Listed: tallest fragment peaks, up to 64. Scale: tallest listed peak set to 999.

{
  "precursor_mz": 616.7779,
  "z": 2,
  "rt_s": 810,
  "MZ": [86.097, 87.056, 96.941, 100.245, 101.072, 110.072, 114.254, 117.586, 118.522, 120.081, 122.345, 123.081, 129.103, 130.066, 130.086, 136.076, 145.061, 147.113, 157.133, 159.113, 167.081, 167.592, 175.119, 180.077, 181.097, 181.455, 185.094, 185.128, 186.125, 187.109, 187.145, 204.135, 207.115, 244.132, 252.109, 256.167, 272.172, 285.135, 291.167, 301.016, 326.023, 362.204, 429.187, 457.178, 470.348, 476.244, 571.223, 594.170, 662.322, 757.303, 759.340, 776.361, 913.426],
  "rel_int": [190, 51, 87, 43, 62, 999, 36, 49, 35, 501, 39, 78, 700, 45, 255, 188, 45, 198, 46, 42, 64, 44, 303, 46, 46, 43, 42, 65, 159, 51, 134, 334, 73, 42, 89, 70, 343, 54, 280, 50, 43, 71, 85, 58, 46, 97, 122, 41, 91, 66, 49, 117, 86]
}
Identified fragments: y1 +K 147.113, y2 +G 204.135, y3 +S 291.167, y4 +A 362.204, y5 +N 476.244, y6 +W 662.322, y7 +N 776.361, y8 +H 913.426, b4 457.178, b5 +N 571.223, b6 +W 757.303, y1-H2O 129.103, y1-NH3 130.086, y2-H2O 186.125, y2-NH3 187.109, y7-NH3 759.340, a2 145.061, a4 429.187, int. HN 252.109, int. FH 285.135, imm(N) 87.056, imm(H) 110.072, imm(F) 120.081
Suggested sequence: DGFHNWNASGK
Estimated confidence: 99%
Mods: none | Molecular formula: C54H73N17O17 | Explained intensity: 65% | Bonds covered: 8 of 10 | From protein: Putative Vitamin B12 transporter BtuB (NITMOv2_1830, A0A0K2GBC1) | Residues the ladder does not order: D1-F3

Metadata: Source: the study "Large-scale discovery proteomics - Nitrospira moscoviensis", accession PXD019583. The sample comes from Nitrospira moscoviensis. Sample conditions: strain: M-1; genome: NZ_CP011801.1; material: cells; medium: NOB mineral salts medium with nitrite; setting: membrane bioreactor, steady state; extract: membrane protein fraction (DDM solubilised). Protease used: trypsin. Instrument used: Q Exactive.